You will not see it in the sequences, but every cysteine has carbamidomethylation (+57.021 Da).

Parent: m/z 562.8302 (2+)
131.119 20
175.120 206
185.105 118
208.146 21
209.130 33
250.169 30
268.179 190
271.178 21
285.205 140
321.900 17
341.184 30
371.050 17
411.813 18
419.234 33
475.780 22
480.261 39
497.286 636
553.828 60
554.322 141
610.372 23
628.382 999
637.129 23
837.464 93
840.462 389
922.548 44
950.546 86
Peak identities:
m/z 175.120: y1
m/z 628.382: y6
m/z 840.462: y8
m/z 285.205: b2
m/z 497.286: b4
m/z 837.464: b8
m/z 419.234: b8++
m/z 950.546: b9
m/z 475.780: b9++
m/z 271.178: y2-NH3
m/z 610.372: y6-H2O
m/z 268.179: b2-NH3
m/z 480.261: b4-NH3
m/z 922.548: a9
m/z 553.828: p-H2O++
m/z 554.322: p-NH3++
m/z 341.184: internal PTAA
Hits:
- KRPDPTAAIR [0.90]
Chemical formula: C48H85N17O14
Monoisotopic mass: 1123.6462 Da
Error: -0.3 ppm
Bonds covered: 4 of 9
Source protein: Cyclin-T-like (LOC113504303, A0A7E5WQB7)
Location: 522-531

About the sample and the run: The sample is from Trichoplusia ni. Sample details: strain: High Five cells; material: purified recombinant human UBR4/KCMF1/CALM1 complex with copurified insect proteins; extract: HisTrap affinity and size-exclusion purification. Enzymatic digestion was performed using trypsin. Precursors were fragmented using HCD; instrument: Orbitrap Exploris 480.